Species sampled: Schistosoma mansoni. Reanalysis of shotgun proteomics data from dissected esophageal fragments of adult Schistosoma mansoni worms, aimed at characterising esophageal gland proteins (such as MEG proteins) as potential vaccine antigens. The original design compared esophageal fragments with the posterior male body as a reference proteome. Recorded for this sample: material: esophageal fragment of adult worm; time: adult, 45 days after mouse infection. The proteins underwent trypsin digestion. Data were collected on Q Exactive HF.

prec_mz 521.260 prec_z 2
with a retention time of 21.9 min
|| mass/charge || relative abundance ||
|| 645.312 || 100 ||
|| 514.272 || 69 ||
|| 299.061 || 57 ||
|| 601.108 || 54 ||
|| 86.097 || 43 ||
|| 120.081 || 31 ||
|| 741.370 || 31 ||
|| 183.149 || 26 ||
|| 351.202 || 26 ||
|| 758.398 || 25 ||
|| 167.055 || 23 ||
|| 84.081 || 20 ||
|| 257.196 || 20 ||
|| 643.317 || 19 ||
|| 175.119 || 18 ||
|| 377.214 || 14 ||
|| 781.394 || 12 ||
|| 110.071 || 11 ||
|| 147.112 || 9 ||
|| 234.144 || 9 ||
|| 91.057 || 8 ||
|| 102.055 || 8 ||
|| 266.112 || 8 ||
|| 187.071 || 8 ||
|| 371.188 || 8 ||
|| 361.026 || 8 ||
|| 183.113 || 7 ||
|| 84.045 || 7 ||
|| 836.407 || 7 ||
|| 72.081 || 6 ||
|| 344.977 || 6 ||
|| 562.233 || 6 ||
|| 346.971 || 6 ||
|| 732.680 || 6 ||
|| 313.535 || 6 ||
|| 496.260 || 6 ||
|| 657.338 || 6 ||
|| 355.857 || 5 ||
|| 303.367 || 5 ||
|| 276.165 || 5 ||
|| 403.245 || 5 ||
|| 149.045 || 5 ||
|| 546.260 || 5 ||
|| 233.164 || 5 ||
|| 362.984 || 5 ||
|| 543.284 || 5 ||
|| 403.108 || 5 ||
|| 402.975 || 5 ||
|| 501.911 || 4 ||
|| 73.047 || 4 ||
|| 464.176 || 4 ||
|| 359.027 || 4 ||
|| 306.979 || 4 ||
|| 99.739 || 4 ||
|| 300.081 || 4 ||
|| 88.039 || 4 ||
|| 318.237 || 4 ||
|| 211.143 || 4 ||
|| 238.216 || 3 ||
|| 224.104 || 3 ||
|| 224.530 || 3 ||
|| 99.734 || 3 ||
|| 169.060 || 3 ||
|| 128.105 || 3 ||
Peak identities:
175.119  y1 +R
276.165  y2 +T
377.214  y3 +T
514.272  y4 +H
645.312  y5 +M
758.398  y6 +I
187.071  b2 +EG
496.260  y4-H2O
741.370  y6-NH3
371.188  y6-NH3^2
169.060  b2-H2O
266.112  b3-H2O
102.055  a1
183.149  int(PI-CO)
211.143  int(PI)
84.045  Imm-E-H2O
86.097  Imm-L/I
110.071  Imm-H
First choice: EGPIMHTTR, secure, 99%
PTMs: none; Chemical formula: C43H72N14O14S; Calculated mass: 1040.5073 Da; Cleavages seen: 7 of 8; Protein: Adenylyl cyclase-associated protein (G4LVI8); Protein positions: 292-300; Taxon: Schistosoma mansoni; Residues whose order the peaks leave open: E1-G2